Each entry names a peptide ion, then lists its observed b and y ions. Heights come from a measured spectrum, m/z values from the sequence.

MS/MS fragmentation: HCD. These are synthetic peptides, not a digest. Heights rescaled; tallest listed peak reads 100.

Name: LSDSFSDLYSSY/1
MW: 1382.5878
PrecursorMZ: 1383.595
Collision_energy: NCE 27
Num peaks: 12
201.123 5 b2+
269.113 5 y2+
316.150 35 b3+
356.145 5 y3+
403.182 14 b4+
519.209 7 y4+
550.251 41 b5+
637.283 13 b6+
752.310 100 b7+
865.394 73 b8+
1028.457 43 b9+
1115.489 16 b10+

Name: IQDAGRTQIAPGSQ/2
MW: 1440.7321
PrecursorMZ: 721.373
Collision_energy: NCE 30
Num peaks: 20
147.076 8 y1+
234.108 11 y2+
242.150 6 b2+
291.130 4 y3+
357.177 3 b3+
388.183 100 y4+
435.725 2 b8++
459.220 18 y5+
492.267 3 b9++
527.786 1 b10++
641.337 2 b6+
742.384 2 b7+
870.443 5 b8+
983.527 17 b9+
1014.533 3 y10+
1054.564 83 b10+
1085.570 3 y11+
1200.597 9 y12+
1208.638 4 b12+
1295.670 4 b13+

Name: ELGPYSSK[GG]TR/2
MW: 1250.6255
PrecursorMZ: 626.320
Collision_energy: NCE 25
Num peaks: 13
175.119 5 y1+
243.134 7 b2+
276.167 9 y2+
300.155 2 b3+
476.746 49 y7++
505.257 100 y8++
518.305 6 y3+
561.799 8 y9++
605.337 23 y4+
692.369 46 y5+
855.432 15 y6+
952.485 18 y7+
1009.506 38 y8+

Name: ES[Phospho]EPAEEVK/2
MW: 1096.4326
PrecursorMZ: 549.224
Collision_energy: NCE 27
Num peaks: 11
147.113 19 y1+
246.181 18 y2+
297.048 3 b2+
336.682 84 y6++
375.224 18 y3+
426.091 2 b3+
504.266 18 y4+
575.304 17 y5+
672.356 100 y6+
801.399 5 y7+
968.397 1 y8+

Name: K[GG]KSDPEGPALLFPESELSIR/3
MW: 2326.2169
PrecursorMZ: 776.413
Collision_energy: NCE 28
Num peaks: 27
175.119 2 y1+
371.240 2 b2+
375.235 2 y3+
428.712 2 b7++
465.748 31 y8++
477.238 8 b8++
488.319 3 y4+
512.757 38 b9++
539.282 15 y9++
569.299 47 b10++
573.299 6 b4+
617.362 4 y5+
625.841 31 b11++
699.375 22 b12++
704.394 10 y6+
736.411 1 y13++
799.394 7 b6+
833.436 8 y7+
856.416 9 b7+
930.489 100 y8+
1024.506 9 b9+
1077.557 38 y9+
1137.590 7 b10+
1190.642 14 y10+
1250.674 8 b11+
1303.726 3 y11+
1397.742 6 b12+

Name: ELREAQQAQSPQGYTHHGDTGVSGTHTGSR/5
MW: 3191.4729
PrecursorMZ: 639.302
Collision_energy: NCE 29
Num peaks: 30
279.143 6 y5++
364.190 9 b6++
401.694 6 y8++
420.220 6 y4+
428.220 29 b7++
463.738 22 b8++
527.767 10 b9++
536.249 5 y16+++
571.283 16 b10++
590.603 5 y17+++
599.315 8 b5+
609.610 13 y18+++
616.287 5 y13++
652.297 11 y19+++
658.327 5 y6+
684.647 100 y20+++
713.658 49 y21+++
715.348 10 y7+
727.373 29 b6+
756.344 6 y22+++
780.023 6 y23+++
802.380 15 y8+
803.869 8 y16++
855.432 13 b7+
913.912 18 y18++
926.469 19 b8+
977.941 8 y19++
1026.468 11 y20++
1054.528 5 b9+
1141.560 10 b10+

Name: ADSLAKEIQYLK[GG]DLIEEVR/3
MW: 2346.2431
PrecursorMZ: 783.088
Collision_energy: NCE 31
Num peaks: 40
175.119 16 y1+
187.071 13 b2+
274.103 19 b3+
274.187 30 y2+
387.187 9 b4+
403.230 17 y3+
414.727 1 b8++
458.225 11 b5+
478.756 10 b9++
532.273 52 y4+
558.306 34 y8++
560.288 9 b10++
586.320 6 b6+
614.848 20 y9++
616.830 1 b11++
645.357 60 y5+
696.380 15 y10++
715.362 19 b7+
737.899 6 b12++
758.441 47 y6+
795.412 11 b13++
816.951 2 y12++
828.446 24 b8+
851.954 4 b14++
873.468 100 y7+
881.473 2 y13++
908.496 2 b15++
945.520 12 y14++
956.505 32 b9+
973.017 2 b16++
981.039 14 y15++
1037.581 3 y16++
1081.097 5 y17++
1115.605 47 y8+
1119.568 19 b10+
1138.610 2 y18++
1228.690 12 y9+
1232.652 15 b11+
1391.753 7 y10+
1519.812 1 y11+

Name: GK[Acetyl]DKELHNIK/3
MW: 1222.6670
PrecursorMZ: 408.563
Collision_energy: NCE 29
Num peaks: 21
147.113 73 y1+
228.134 59 b2+
256.153 41 y4++
260.197 13 y2+
300.653 2 b5++
312.695 30 y5++
343.161 20 b3+
374.240 41 y3+
425.725 55 b7++
441.264 28 y7++
471.256 4 b4+
482.746 100 b8++
498.777 69 y8++
511.299 61 y4+
539.288 15 b9++
583.830 7 y9++
600.299 55 b5+
624.383 31 y5+
713.383 26 b6+
753.425 39 y6+
850.442 27 b7+

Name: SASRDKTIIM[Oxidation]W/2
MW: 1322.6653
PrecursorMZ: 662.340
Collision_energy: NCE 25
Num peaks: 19
159.076 3 b2+
205.097 7 y1+
352.133 79 y2+
402.210 2 b4+
430.235 3 b8++
465.217 23 y3+
486.777 10 b9++
517.237 8 b5+
560.295 97 b10++
578.301 3 y4+
583.305 5 y9++
645.331 14 b6+
679.348 2 y5+
746.379 9 b7+
807.443 4 y6+
859.463 45 b8+
972.547 100 b9+
1119.583 5 b10+
1165.603 2 y9+

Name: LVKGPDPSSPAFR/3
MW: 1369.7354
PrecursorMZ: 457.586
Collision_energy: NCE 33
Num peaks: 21
175.119 17 y1+
213.160 12 b2+
245.642 38 y4++
289.158 3 y5++
305.682 4 b6++
322.187 10 y2+
341.255 2 b3+
354.208 4 b7++
381.201 9 y7++
393.224 26 y3+
398.276 5 b4+
490.277 100 y4+
577.309 49 y5+
579.799 19 y11++
610.356 29 b6+
629.333 6 y12++
664.341 32 y6+
761.394 39 y7+
794.441 2 b8+
876.421 2 y8+
1030.495 9 y10+

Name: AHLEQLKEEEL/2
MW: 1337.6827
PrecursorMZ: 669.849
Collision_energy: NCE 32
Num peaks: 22
132.102 6 y1+
209.103 100 b2+
261.145 3 y2+
322.187 33 b3+
390.187 1 y3+
451.230 11 b4+
475.259 6 b8++
519.230 1 y4+
539.780 11 b9++
579.289 18 b5+
604.301 13 b10++
634.330 15 y10++
647.325 15 y5+
692.373 26 b6+
760.409 10 y6+
820.468 4 b7+
888.467 5 y7+
949.510 4 b8+
1017.510 16 y8+
1078.553 5 b9+
1130.594 22 y9+
1207.595 3 b10+